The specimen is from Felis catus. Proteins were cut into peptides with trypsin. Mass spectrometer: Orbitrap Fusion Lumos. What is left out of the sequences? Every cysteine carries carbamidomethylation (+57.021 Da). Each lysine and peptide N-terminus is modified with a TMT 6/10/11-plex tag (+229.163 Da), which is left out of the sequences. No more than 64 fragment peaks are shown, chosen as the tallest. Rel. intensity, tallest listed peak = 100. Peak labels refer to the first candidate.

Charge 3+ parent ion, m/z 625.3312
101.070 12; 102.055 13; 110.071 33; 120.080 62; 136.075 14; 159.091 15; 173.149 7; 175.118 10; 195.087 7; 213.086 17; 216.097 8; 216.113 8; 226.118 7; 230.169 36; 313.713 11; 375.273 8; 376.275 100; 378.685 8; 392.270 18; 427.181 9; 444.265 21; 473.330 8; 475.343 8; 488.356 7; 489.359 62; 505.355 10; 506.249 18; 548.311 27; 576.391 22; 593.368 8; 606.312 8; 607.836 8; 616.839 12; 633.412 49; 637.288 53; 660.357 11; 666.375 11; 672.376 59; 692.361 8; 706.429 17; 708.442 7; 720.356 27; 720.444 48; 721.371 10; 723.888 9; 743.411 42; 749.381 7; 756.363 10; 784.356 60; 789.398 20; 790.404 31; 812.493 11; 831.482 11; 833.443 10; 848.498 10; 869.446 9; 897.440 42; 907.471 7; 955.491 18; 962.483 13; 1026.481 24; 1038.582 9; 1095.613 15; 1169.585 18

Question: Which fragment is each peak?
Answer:
376.275,y1 +K
489.359,y2 +L
576.391,y3 +S
633.412,y4 +G
720.444,y5 +S
848.498,y6 +Q
506.249,b2 +EM(ox)
637.288,b3 +M
784.356,b4 +F
897.440,b5 +L
1026.481,b6 +E
831.482,y6-NH3
749.381,y11-H2O²⁺
720.356,b4-CH4SO
833.443,b5-CH4SO
962.483,b6-CH4SO
756.363,a4
869.446,a5
216.097,internal QS
101.070,immonium Q
102.055,immonium E
120.080,immonium F
230.169,cleaved tag

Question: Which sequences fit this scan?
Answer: {"EM(ox)MFLEQSGSLK": 0.98}

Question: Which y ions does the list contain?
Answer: y1, y2, y3, y4, y5 and y6.

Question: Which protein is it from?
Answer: Crystallin lambda 1 (CRYL1, A0ABI7YSK2), residues 52 to 63.